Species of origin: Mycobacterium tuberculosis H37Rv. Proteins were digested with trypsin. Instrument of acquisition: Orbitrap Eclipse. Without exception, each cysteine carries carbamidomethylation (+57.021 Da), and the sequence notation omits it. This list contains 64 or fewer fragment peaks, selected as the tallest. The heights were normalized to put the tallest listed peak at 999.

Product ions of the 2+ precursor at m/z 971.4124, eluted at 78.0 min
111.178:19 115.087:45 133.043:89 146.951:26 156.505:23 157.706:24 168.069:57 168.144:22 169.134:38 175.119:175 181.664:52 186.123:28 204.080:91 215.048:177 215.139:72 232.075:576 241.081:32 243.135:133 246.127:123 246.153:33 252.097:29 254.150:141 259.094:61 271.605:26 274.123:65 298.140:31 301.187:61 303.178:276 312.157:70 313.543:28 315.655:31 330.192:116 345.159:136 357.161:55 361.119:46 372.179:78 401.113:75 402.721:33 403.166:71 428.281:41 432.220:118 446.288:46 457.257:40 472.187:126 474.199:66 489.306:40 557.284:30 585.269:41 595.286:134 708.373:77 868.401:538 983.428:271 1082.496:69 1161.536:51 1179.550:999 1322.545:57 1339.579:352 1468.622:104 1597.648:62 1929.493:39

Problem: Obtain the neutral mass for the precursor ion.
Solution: The expression (m/z − 1.00728) × 2 evaluates to 1940.810 Da.

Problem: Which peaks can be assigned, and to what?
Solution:
175.119	y1 +R
246.153	y2 +A
303.178	y3 +G
432.220	y4 +E
595.286	y5 +Y
708.373	y6 +I
868.401	y7 +C
983.428	y8 +D
1082.496	y9 +V
1179.550	y10 +P
1339.579	y11 +C
1468.622	y12 +E
232.075	b2 +AC
345.159	b3 +I
474.199	b4 +E
1161.536	y10-H2O
1322.545	y11-NH3
204.080	a2
215.139	internal-IE-CO
241.081	internal-EE-H2O
243.135	internal-IE
246.127	internal-CI-CO
259.094	internal-EE
274.123	internal-CI
312.157	internal-PVD
357.161	internal-CPV
372.179	internal-IEE
403.166	internal-CIE
472.187	internal-CPVD
585.269	internal-PVDCI
133.043	immonium C(cam)

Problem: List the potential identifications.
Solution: ACIEECPVDCIYEGAR (almost certain, 99%)

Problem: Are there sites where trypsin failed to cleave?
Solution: No, none.

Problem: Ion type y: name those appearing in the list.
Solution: y1, y2, y3, y4, y5, y6, y7, y8, y9, y10, y11 and y12.

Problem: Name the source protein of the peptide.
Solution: Ferredoxin (fdxC, O50433), residues 16 to 31.